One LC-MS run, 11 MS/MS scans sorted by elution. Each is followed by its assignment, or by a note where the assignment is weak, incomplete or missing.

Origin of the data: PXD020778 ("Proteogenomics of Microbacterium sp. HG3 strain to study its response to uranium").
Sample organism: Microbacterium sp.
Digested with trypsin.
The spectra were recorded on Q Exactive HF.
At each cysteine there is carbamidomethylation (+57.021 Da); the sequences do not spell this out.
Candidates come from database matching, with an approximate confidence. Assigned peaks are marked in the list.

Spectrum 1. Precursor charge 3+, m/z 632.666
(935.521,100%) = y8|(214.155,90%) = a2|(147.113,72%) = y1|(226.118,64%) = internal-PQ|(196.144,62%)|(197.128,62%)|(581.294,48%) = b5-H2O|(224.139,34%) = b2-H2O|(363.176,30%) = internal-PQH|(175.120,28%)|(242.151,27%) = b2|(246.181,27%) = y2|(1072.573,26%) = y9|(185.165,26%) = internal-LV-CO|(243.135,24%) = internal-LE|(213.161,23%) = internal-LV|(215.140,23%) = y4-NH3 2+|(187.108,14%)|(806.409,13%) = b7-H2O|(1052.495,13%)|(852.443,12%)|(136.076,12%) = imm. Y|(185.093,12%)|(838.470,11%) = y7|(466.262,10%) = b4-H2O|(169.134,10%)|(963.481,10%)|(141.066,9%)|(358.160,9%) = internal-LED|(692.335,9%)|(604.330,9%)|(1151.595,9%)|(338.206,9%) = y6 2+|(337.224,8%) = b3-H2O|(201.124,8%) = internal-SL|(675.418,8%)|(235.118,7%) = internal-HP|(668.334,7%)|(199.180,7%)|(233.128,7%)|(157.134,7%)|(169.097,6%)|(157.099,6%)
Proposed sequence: QILEDPQHPYTQSLVK
Certainty: 90%

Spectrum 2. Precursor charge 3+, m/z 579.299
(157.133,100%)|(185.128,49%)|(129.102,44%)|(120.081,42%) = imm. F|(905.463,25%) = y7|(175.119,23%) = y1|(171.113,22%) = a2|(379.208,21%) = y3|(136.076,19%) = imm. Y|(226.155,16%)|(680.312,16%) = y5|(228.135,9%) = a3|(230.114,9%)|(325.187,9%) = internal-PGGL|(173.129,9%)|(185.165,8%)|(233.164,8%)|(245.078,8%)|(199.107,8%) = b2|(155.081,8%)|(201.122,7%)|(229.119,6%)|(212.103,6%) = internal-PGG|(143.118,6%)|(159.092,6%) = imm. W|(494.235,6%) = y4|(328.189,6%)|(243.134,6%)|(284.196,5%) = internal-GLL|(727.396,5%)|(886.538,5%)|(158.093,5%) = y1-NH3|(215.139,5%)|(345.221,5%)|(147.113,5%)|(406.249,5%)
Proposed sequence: TPGGLLYEPKWDGFR
Certainty: 90%

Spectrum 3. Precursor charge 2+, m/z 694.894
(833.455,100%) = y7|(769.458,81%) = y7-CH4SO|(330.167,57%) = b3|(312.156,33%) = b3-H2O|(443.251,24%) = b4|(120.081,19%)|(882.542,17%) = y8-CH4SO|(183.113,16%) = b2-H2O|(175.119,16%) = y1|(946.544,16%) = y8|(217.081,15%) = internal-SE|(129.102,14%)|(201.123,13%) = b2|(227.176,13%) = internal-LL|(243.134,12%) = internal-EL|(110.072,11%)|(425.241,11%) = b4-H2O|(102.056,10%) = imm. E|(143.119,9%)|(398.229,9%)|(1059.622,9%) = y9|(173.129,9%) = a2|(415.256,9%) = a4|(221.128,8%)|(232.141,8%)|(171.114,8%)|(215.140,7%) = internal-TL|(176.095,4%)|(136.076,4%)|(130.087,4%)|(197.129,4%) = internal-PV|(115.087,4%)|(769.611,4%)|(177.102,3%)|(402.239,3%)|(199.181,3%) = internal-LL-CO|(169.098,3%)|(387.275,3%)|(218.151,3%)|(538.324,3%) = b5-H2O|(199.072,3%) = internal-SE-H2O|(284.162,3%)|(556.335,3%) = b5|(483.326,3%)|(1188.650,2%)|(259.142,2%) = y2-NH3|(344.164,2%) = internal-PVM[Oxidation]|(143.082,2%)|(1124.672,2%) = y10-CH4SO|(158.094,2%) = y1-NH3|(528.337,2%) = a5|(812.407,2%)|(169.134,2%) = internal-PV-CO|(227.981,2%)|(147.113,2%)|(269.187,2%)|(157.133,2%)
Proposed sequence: LSELLPVM[Oxidation]TLTR
Certainty: 90%

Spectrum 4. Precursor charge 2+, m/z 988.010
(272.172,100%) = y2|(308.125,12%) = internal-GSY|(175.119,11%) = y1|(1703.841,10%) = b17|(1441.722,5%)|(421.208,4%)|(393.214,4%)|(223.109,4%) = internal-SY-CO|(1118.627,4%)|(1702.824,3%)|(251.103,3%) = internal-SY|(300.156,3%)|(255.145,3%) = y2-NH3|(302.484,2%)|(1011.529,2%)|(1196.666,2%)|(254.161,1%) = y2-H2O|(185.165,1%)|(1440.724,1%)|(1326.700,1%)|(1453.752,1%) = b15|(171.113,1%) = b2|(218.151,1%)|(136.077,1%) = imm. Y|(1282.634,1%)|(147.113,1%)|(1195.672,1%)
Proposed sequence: GLGSFGSRSVITFGSYSPR
Certainty: 60%
Lower-ranked matches: none of these (40%)

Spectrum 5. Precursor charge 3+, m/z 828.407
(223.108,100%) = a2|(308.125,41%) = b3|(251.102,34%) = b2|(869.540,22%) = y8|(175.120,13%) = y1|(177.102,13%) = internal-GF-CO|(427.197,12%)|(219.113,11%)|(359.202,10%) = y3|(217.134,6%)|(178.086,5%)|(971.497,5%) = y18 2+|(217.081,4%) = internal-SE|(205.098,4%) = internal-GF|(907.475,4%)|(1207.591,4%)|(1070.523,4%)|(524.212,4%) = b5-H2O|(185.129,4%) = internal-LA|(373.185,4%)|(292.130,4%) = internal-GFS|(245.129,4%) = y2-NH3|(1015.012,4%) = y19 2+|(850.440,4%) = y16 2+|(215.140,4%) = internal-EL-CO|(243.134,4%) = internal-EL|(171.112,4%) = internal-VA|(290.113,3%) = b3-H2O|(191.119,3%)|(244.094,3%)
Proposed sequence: SYGFSELEEGETVADVLAARPSR
Certainty: 90%

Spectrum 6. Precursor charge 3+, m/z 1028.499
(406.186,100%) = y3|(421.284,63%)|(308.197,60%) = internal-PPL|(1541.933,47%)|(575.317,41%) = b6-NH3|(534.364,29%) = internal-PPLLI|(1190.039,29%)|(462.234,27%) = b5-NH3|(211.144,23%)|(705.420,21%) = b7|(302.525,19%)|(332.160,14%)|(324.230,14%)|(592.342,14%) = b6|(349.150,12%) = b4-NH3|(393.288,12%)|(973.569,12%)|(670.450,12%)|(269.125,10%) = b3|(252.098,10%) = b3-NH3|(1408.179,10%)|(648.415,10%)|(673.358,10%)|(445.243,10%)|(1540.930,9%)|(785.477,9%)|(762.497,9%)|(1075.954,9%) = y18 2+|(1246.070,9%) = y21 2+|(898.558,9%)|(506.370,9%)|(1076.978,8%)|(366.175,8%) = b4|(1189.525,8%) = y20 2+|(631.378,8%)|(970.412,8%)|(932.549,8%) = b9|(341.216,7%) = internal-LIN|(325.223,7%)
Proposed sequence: GNPPLLINLPDACPFADRCPIVMDACR via the M+1 peak
Certainty: 60%
Lower-ranked matches: none of these (40%)

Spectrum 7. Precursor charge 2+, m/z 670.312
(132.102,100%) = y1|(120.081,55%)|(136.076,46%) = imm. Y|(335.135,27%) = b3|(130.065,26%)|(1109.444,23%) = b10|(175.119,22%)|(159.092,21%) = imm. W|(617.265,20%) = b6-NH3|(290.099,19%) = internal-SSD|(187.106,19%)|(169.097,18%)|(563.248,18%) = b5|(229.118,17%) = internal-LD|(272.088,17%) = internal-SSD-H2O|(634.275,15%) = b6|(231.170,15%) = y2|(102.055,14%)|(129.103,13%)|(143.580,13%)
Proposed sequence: YGNLDAWSSDVI
Certainty: 90%

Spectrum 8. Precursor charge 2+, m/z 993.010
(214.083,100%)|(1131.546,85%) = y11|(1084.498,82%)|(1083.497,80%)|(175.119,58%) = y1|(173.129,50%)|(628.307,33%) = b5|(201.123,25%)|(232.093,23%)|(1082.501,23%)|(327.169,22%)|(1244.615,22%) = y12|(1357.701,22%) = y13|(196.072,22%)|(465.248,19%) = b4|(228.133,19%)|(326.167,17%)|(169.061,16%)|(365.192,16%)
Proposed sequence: DVLHYLLGAAQVDSDVNR
Certainty: 90%

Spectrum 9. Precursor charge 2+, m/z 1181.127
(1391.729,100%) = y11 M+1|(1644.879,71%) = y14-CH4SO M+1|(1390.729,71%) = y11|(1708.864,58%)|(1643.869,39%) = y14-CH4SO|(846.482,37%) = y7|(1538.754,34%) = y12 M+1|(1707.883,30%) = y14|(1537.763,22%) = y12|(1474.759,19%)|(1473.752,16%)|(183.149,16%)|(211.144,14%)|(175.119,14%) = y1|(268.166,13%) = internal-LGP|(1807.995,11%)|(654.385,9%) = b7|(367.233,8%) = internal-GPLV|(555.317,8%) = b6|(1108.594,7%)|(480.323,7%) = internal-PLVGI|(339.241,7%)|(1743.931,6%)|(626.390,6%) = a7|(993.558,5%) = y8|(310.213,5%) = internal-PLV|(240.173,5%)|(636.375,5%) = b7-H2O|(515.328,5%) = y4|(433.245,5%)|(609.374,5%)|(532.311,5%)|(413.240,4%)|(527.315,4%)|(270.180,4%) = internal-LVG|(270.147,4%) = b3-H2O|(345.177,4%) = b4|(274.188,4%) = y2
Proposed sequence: SSLGPLVGIM[Oxidation]PWNFPAYQIVR
Certainty: 99%

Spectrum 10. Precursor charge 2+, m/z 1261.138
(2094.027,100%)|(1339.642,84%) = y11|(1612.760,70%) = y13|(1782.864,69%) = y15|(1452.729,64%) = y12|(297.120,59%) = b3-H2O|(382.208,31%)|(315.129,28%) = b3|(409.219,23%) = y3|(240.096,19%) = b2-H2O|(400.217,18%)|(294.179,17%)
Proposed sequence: EQGIPTLGICLGLQCMVIEYAR
Certainty: 45%
Lower-ranked matches: EQGIPTLGLCLGLQCMVIEYAR (45%)

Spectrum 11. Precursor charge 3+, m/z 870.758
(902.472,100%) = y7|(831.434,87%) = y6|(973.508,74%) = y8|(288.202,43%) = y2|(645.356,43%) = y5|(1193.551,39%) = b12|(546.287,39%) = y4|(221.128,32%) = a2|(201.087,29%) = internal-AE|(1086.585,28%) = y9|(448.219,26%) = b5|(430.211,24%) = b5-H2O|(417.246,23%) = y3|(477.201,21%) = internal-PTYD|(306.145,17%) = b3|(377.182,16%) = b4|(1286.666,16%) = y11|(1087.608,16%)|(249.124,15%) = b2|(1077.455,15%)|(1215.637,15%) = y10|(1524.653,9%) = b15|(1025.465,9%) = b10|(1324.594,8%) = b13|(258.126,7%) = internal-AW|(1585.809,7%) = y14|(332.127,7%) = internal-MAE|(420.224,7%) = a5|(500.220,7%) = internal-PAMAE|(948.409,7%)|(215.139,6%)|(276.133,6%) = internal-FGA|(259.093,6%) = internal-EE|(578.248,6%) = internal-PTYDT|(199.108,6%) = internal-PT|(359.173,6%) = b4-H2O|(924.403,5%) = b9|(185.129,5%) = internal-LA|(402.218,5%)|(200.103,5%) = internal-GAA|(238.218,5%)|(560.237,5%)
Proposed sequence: TFGAAPTYDTPAMAELAAWVEEIR
Certainty: 99%